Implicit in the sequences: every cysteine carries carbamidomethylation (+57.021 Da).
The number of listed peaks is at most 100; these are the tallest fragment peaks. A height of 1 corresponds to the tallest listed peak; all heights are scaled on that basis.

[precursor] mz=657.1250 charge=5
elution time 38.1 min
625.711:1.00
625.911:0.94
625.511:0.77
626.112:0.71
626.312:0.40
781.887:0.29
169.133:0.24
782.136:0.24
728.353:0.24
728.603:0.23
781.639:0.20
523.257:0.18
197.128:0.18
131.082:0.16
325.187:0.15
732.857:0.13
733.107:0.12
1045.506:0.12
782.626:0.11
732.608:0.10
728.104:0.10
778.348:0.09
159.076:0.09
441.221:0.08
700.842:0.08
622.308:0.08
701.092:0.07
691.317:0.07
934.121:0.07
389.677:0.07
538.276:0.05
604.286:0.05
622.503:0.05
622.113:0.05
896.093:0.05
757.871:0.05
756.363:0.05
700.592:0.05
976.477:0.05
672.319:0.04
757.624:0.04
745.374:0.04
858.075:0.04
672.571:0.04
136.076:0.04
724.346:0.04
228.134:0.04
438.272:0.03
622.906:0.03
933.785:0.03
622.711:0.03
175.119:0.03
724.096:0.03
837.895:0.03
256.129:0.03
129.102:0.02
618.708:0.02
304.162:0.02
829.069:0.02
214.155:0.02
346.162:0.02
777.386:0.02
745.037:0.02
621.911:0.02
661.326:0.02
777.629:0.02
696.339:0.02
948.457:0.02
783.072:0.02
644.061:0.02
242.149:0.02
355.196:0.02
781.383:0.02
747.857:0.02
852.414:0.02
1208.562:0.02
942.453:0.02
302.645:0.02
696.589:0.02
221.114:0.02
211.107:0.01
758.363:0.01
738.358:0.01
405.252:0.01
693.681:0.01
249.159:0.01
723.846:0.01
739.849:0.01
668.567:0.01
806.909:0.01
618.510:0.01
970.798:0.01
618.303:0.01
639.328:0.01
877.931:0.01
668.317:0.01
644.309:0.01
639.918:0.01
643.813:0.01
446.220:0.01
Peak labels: 131.082 a2, 136.076 immonium Y, 159.076 b2, 175.119 y1, 221.114 y3^2, 228.134 a3, 256.129 b3, 302.645 y4^2, 304.162 y2, 346.162 y5^2, 355.196 b4, 389.677 y6^2, 441.221 y3, 446.220 y7^2, 523.257 y9^2, 538.276 y13^3, 604.286 y4, 625.511 y27^5, 625.711 y27^5 13C, 625.911 y27^5 13C2, 626.112 y27^5 13C3, 661.326 y11^2, 691.317 y5, 738.358 y18^3, 778.348 y6, 806.909 y13^2, 829.069 y21^3, 858.075 y22^3, 896.093 y23^3, 933.785 y24^3, 934.121 y24^3 13C, 948.457 y8, 976.477 y25^3, 1045.506 y9, 1208.562 y10
Peptide: SAPVQLNSGSQSNRNEYKLYPGLSSYHER
Confidence in the match: near certain, 99%
Mods: none; Formula: C141H217N43O48; Calculated monoisotopic mass: 3280.5861 Da; Mass error: +0.8 ppm; Explained intensity: 55%; Bond coverage: 20 of 28; Protein match: SH3 domain-containing YSC84-like protein 1 (SH3YL1, Q96HL8); Residues: 250-278; Protein's organism: Homo sapiens; Precursor neutral mass: 3280.589 Da

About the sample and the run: The sample material stems from Homo sapiens. Peptide fragmentation: HCD.